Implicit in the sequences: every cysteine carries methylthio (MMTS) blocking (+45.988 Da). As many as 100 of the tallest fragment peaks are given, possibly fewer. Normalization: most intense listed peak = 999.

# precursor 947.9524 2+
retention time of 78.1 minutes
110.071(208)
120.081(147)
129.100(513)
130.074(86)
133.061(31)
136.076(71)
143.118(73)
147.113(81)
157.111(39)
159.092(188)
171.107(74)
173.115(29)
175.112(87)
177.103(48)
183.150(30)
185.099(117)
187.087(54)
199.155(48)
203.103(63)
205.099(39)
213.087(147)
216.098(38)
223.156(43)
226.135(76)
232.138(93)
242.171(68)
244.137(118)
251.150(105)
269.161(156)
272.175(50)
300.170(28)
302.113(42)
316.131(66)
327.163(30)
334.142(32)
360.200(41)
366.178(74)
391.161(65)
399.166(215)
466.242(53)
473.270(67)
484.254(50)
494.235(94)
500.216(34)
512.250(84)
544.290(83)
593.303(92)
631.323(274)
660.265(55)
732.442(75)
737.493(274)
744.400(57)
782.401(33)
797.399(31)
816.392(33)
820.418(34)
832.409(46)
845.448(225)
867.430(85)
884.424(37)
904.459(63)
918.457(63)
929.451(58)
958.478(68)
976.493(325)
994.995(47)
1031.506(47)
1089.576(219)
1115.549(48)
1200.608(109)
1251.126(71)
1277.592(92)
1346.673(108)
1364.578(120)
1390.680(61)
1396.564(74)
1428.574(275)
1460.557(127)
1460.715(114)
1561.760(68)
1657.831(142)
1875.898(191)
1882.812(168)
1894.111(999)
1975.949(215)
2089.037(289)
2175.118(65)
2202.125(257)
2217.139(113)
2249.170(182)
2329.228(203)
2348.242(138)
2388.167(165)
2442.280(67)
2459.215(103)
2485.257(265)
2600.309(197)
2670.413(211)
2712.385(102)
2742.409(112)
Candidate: TTMTNEQLMTISAGFHL
Certainty: 99%
Also possible: none in contention
Modifications: none | Error: -3.3 ppm | Bond coverage: 11 of 16 | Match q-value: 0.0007 | Neutral mass: 1893.890 Da | Residues the ladder does not order: E6-Q7, A13-F15, H16-L17
Annotation:
269.16  y2
544.29  y5
631.32  y6
744.40  y7
845.45  y8
976.49  y9
1089.58  y10
1346.67  y12
1460.72  y13
1561.76  y14
203.10  b2
334.14  b3
251.15  y2-H2O
958.48  y9-H2O
1200.61  y11-NH3
316.13  b3-H2O
660.27  b6-H2O
216.10  internal-SAG
110.07  immonium H
120.08  immonium F

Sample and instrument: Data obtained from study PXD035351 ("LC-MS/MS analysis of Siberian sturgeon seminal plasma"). The material is from Acipenser baerii. Experimental condition: material: seminal plasma; treatment: LH-RH injection. Digestion: trypsin. Instrument used: Orbitrap Exploris 480.